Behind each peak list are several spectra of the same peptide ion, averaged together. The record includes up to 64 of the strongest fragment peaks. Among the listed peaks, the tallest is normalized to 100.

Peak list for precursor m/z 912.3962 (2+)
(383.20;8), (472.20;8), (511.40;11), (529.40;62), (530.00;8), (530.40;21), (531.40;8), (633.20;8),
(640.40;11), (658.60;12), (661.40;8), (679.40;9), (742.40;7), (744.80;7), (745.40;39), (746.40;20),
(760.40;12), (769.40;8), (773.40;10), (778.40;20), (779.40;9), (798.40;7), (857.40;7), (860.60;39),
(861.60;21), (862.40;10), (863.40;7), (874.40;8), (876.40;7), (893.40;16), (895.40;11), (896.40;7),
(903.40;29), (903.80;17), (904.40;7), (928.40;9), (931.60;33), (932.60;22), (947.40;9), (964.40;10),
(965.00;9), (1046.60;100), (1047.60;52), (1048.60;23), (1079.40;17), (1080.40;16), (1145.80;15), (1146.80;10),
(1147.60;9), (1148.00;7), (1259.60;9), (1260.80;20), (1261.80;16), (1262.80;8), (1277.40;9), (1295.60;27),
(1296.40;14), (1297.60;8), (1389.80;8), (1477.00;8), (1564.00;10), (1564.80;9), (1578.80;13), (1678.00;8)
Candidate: MESSEDVDADSEPSVVK
Conf.: 99%
Molecular formula: C73H118N18O34S
Calculated mass: 1822.7779 Da
Intensity explained: 71%
Backbone bonds with an ion: 13 of 16
Stretches of unproven order: M1-E2, P13-V15
Identified fragments:
511.40 y5-H2O
529.40 y5
640.40 y6-H2O
658.60 y6
661.40 b6-H2O
679.40 b6
745.40 y7
746.40 y7 13C
760.40 b7-H2O
778.40 b7
779.40 b7 13C
860.60 y8
861.60 y8 13C
876.40 b8-NH3
893.40 b8
903.40 precursor-H2O 2+
931.60 y9
932.60 y9 13C
964.40 b9
1046.60 y10
1047.60 y10 13C
1079.40 b10
1145.80 y11
1146.80 y11 13C
1260.80 y12
1261.80 y12 13C
1295.60 b12
1296.40 b12 13C
1389.80 y13
1477.00 y14
1564.00 y15
1564.80 y15 13C
1578.80 b15
1678.00 b16

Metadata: This sample is of Danio rerio origin. Which fragmentation method? CID. Low-resolution MS/MS; allow 0.5 m/z on fragment masses.